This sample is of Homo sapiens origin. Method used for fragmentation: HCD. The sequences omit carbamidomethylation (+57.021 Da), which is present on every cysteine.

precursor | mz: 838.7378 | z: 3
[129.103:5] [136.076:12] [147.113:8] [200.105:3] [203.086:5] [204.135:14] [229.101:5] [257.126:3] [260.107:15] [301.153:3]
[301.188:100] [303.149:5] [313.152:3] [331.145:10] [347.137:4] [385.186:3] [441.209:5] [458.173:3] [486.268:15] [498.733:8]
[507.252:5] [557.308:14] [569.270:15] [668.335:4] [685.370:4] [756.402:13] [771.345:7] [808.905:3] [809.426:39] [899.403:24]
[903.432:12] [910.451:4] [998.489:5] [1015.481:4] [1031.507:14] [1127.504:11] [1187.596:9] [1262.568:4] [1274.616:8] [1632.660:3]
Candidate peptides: {"MAGAPSQQQPMLSGVQM(ox)AQAGQPGK": 0.99}
Modifications: oxidation on M17 | Formula: C103H172N32O35S3 | Monoisotopic mass: 2513.1825 Da | Error: +3.6 ppm | Share of listed intensity explained: 77% | Bond coverage: 17 of 24 | Species: Homo sapiens | Order not shown by the fragments: M1-A2, P5-Q8, P10-M11, G14-V15, G21-Q22
Annotation: 147.11 is y1 | 204.14 is y2 | 301.19 is y3 | 486.27 is y5 | 557.31 is y6 | 685.37 is y7 | 756.40 is y8 | 903.43 is y9 | 1031.51 is y10 | 1187.60 is y12 | 1274.62 is y13 | 203.09 is b2 | 260.11 is b3 | 331.15 is b4 | 771.35 is b8 | 899.40 is b9 | 1127.50 is b11 | 129.10 is y1-H2O | 668.34 is y7-NH3 | 303.15 is a4 | 200.11 is AQ internal | 229.10 is PM internal | 257.13 is QQ internal | 313.15 is PSQ internal | 385.19 is QQQ internal | 441.21 is PSQQ internal | 569.27 is PSQQQ internal